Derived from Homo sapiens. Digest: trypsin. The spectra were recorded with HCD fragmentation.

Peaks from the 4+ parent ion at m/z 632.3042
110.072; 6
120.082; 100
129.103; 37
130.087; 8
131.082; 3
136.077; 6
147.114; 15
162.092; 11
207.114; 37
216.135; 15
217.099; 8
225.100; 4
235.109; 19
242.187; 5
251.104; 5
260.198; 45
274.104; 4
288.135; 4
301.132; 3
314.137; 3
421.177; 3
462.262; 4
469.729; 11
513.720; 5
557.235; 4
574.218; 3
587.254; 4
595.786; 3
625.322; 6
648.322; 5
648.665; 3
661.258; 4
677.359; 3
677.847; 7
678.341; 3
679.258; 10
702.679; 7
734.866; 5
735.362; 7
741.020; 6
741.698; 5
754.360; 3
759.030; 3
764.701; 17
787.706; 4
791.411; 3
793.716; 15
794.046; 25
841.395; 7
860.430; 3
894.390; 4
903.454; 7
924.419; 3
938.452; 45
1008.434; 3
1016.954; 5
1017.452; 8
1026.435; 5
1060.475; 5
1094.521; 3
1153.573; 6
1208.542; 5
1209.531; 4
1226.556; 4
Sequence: FSADYHSHLDSLSKPSEYSDLK - 99%
Formula: C112H164N28O39
Intensity explained: 82%
Backbone bonds with an ion: 17 of 21
Source protein: Serine/threonine-protein kinase PAK 5 (PAK5, Q9P286)
Protein positions: 195-216
Protein's organism: Homo sapiens
Neutral mass: 2525.188 Da
Assigned peaks:
110.072; 6 = imm. H
120.082; 100 = imm. F
129.103; 37 = y1-18
130.087; 8 = y1-17
131.082; 3 = n/a
136.077; 6 = imm. Y
147.114; 15 = y1
162.092; 11 = n/a
207.114; 37 = a2
216.135; 15 = int SK
217.099; 8 = b2-18
225.100; 4 = int HS
235.109; 19 = b2
242.187; 5 = y2-18
251.104; 5 = int YS
260.198; 45 = y2
274.104; 4 = int SAD
288.135; 4 = b3-18
301.132; 3 = int YH
314.137; 3 = int PSE
421.177; 3 = b4
462.262; 4 = y4
469.729; 11 = y8^2+
513.720; 5 = n/a
557.235; 4 = n/a
574.218; 3 = n/a
587.254; 4 = b10^2+
595.786; 3 = n/a
625.322; 6 = y5
648.322; 5 = y17^3+
648.665; 3 = n/a
661.258; 4 = n/a
677.359; 3 = y12^2+
677.847; 7 = n/a
678.341; 3 = n/a
679.258; 10 = int PSEYSD
702.679; 7 = y18^3+
734.866; 5 = y13^2+
735.362; 7 = y13^2+ isotope
741.020; 6 = y19^3+
741.698; 5 = n/a
754.360; 3 = y6
759.030; 3 = n/a
764.701; 17 = y20^3+
787.706; 4 = n/a
791.411; 3 = y14^2+
793.716; 15 = y21^3+
794.046; 25 = y21^3+ isotope
841.395; 7 = y7
860.430; 3 = n/a
894.390; 4 = n/a
903.454; 7 = y16^2+
924.419; 3 = n/a
938.452; 45 = y8
1008.434; 3 = n/a
1016.954; 5 = n/a
1017.452; 8 = n/a
1026.435; 5 = n/a
1060.475; 5 = n/a
1094.521; 3 = n/a
1153.573; 6 = y10
1208.542; 5 = n/a
1209.531; 4 = n/a
1226.556; 4 = n/a